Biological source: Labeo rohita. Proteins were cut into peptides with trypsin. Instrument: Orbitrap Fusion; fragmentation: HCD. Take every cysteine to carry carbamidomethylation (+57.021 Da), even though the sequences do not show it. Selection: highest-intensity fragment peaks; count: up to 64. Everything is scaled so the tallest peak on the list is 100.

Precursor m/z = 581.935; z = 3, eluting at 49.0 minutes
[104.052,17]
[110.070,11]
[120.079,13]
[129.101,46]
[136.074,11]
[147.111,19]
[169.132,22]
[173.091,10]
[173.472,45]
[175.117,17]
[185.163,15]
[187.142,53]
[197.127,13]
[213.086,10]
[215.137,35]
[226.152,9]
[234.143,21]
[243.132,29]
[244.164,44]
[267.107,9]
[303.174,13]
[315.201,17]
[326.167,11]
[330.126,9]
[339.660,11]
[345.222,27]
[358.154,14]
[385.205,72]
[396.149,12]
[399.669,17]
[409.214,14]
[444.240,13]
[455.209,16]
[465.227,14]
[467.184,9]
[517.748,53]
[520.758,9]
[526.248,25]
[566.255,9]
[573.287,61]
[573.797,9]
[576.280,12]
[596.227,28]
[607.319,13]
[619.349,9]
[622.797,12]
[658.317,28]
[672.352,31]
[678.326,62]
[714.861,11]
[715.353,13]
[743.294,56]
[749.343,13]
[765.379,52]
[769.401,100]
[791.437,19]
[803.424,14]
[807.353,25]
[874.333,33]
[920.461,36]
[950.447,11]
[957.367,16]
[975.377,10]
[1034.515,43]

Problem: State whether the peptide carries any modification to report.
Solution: No, there is none to report.

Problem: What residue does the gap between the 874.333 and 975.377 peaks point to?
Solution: That is a gap of 101.044, so it matches threonine (T) (residue mass 101.048).

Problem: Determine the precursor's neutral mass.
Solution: 1742.783 Da, from (m/z − 1.00728) × 3.

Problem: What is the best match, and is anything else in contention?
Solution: AEEHEFMTPVEEAPK
Probability correct: 0.99

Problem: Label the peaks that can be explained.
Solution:
- 104.052: M immonium
- 110.070: H immonium
- 120.079: F immonium
- 129.101: y1-H2O+
- 147.111: y1+
- 173.091: a2+
- 226.152: y2-H2O+
- 244.164: y2+
- 315.201: y3+
- 326.167: int. PVE
- 330.126: b3+
- 385.205: y7++
- 396.149: int. EEH
- 444.240: y4+
- 455.209: int. PVEE
- 467.184: b4+
- 526.248: int. PVEEA
- 573.287: y5+
- 596.227: b5+
- 672.352: y6+
- 743.294: b6+
- 769.401: y7+
- 874.333: b7+
- 957.367: b8-H2O+
- 975.377: b8+

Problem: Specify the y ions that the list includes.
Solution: y1, y2, y3, y4, y5, y6 and y7.